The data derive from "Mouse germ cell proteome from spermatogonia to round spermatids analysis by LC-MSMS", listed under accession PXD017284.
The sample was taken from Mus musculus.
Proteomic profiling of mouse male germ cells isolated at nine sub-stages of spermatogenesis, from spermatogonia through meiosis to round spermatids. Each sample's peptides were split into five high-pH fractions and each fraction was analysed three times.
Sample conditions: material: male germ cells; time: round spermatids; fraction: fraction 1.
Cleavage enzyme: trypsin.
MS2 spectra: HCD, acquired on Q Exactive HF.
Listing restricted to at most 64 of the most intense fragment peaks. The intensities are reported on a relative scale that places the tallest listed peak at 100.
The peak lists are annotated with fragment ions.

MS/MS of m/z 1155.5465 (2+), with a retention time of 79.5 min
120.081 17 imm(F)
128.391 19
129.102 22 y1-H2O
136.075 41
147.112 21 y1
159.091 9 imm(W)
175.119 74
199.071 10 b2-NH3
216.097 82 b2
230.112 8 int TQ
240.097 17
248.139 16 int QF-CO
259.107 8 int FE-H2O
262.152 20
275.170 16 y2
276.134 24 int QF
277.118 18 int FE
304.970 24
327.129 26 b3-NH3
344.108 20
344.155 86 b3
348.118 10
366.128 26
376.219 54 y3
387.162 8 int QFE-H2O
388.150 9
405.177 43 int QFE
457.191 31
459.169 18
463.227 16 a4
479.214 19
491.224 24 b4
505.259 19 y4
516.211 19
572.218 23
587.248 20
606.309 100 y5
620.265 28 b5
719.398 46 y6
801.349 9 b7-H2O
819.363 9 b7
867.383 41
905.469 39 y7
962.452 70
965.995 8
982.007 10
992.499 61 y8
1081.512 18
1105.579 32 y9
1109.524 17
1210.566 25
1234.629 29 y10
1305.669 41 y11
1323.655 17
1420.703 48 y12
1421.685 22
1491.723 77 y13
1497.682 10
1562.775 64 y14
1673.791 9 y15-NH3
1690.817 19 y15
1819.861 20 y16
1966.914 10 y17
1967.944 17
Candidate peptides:
#1 SQQFEQAADAELSWITETQK (secure)
Modifications: none
Chemical formula: C100H152N26O37
Theoretical neutral mass: 2309.0812 Da
Precursor error: -1.2 ppm
Share of listed intensity explained: 64%
Cleavages seen: 18 of 19
Protein: Dystonin (Dst, Q91ZU6)
Organism: Mus musculus
Precursor neutral mass: 2309.078 Da
Order taken from the database: S1-Q2